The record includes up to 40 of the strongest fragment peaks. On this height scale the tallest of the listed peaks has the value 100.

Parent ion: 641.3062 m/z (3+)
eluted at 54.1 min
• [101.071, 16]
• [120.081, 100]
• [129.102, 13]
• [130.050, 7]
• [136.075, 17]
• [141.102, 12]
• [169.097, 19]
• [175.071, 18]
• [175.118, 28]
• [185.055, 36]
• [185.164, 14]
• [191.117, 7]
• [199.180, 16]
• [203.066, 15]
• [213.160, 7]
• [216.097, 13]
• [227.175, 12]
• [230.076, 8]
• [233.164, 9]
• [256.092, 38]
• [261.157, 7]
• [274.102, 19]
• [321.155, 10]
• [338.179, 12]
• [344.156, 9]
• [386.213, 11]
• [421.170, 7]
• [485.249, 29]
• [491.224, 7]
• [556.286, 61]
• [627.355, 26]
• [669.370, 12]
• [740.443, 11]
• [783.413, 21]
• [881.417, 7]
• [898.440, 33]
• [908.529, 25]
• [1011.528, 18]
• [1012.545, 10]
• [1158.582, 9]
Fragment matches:
- 175.118: y1 +R
- 338.179: y2 +Y
- 485.249: y3 +F
- 556.286: y4 +A
- 669.370: y5 +L
- 783.413: y6 +N
- 898.440: y7 +D
- 1011.528: y8 +L
- 1158.582: y9 +F
- 203.066: b2 +DS
- 274.102: b3 +A
- 421.170: b4 +F
- 321.155: y2-NH3
- 881.417: y7-NH3
- 185.055: b2-H2O
- 256.092: b3-H2O
- 175.071: a2
- 216.097: int SQ
- 230.076: int DN
- 233.164: int FL-CO
- 261.157: int FL
- 344.156: int SQQ
- 491.224: int FSQQ
- 101.071: Imm-Q
- 120.081: Imm-F
- 136.075: Imm-Y
First choice: DSAFSQQFLDNLAFYR
Confidence: confident
Chemical formula: C88H124N22O27
Matched intensity: 75%
Bonds covered: 12 of 15
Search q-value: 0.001
Precursor neutral mass: 1920.897 Da
Residues whose order the peaks leave open: D1-S2, S5-Q7

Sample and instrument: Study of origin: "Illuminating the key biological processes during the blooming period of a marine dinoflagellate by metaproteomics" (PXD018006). The material is from Prorocentrum donghaiense. Digest: trypsin. Data were collected with HCD fragmentation on Q Exactive HF.